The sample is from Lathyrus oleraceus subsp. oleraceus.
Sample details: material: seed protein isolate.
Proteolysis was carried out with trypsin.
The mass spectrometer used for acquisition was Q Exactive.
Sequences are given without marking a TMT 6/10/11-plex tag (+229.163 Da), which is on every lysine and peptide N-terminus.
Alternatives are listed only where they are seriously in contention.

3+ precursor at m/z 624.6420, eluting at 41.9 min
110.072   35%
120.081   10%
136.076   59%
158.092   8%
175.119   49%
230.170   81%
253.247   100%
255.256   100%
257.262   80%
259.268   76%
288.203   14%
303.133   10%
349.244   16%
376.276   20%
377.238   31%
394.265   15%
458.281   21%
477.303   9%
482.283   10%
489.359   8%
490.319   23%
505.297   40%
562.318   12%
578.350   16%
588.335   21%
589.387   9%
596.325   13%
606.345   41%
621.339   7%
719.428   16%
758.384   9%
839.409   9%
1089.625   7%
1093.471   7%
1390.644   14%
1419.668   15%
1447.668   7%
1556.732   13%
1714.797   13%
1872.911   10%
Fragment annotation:
175.119 y1+ +R
288.203 y2+ +I
482.283 y4+ +GH
596.325 y5+ +N
839.409 y7+ +NE
377.238 b1+ +F
505.297 b2+ +Q
606.345 b3+ +T
719.428 b4+ +L
1390.644 b9+
1447.668 b10+ +G
158.092 y1-NH3+
588.335 b3-H2O+
349.244 a1+
477.303 a2+
578.350 a3+
1419.668 a10+
110.072 immonium H
120.081 immonium F
136.076 immonium Y
230.170 intact tag
Interpretation: FQTLYENENGHIR + a sodium ion in place of a proton (+21.982 Da) (site open) [strong]
Observed mass: 1870.904 Da